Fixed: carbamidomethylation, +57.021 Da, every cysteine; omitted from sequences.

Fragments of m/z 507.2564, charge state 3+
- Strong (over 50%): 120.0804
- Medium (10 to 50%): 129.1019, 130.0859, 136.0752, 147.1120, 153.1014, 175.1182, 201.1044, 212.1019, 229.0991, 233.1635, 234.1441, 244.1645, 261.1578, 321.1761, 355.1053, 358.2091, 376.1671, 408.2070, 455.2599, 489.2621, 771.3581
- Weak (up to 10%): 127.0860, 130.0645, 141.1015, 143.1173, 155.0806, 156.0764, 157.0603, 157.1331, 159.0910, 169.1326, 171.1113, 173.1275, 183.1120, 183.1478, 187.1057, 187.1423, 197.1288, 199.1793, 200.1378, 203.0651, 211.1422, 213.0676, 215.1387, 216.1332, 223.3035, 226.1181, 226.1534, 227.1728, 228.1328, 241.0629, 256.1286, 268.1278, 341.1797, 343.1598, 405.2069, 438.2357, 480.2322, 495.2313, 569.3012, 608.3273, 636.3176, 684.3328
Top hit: FLPMFLSDNPNPK
Confidence: 0.99
Elemental formula: C71H106N16O19S
Calculated mass: 1518.7541 Da
Bond coverage: 9 of 12
Organism: Mus musculus
Neutral mass: 1518.747 Da
Fragment assignments:
imm(F) 120.0804
y1-H2O 129.1019
y1-NH3 130.0859
y1 147.1120
int(LP-CO) 183.1478
int(PM-CO) 201.1044
int(SD) 203.0651
int(LP) 211.1422
int(NP) 212.1019
y2-H2O 226.1534
y4^2 228.1328
int(PM) 229.0991
a2 233.1635
y2 244.1645
b2 261.1578
y3-NH3 341.1797
b3 358.2091
int(PMF) 376.1671
y4-NH3 438.2357
y4 455.2599
y5 569.3012
a5 608.3273
b5 636.3176
y6 684.3328
y7 771.3581

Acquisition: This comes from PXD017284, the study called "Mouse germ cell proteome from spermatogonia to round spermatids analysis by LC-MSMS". The biological material was derived from Mus musculus. Proteomic profiling of mouse male germ cells isolated at nine sub-stages of spermatogenesis, from spermatogonia through meiosis to round spermatids. Each sample's peptides were split into five high-pH fractions and each fraction was analysed three times. The sample: material: male germ cells; fraction: fraction 5. Cleaved with trypsin. Mass spectrometer: Q Exactive HF. Fragmentation method: HCD.